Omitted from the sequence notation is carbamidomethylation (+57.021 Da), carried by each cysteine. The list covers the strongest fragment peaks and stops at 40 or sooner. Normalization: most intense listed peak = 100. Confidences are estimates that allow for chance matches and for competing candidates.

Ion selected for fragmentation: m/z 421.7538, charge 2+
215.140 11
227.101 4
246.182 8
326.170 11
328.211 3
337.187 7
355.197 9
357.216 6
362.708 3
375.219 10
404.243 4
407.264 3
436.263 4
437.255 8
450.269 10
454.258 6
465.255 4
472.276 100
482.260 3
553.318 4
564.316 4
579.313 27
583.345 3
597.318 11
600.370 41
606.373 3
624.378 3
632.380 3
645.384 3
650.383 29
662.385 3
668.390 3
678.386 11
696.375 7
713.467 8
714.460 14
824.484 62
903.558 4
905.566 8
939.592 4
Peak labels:
y2+ +VK	246.18
y3+ +E	375.22
y4+ +P	472.28
y5+ +K	600.37
y6+ +I	713.47
b5+	597.32
y3-H2O+	357.22
y4-H2O+	454.26
y5-NH3+	583.35
b4-H2O+	450.27
b5-H2O+	579.31
b6-H2O+	678.39
a2+	215.14
internal-PE	227.10
internal-PEV	326.17
internal-KPE-H2O	337.19
internal-KPE	355.20
Interpretation: EIKPEVK
Confidence in the match: confident
Modified residues: none; Precursor mass error: +2.5 ppm; Intensity explained: 60%; Order not shown by the fragments: V6-K7

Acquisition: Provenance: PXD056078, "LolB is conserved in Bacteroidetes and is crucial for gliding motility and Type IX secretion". Taxon: Flavobacterium johnsoniae. Digestion of the proteins employed trypsin. MS instrument: timsTOF Pro.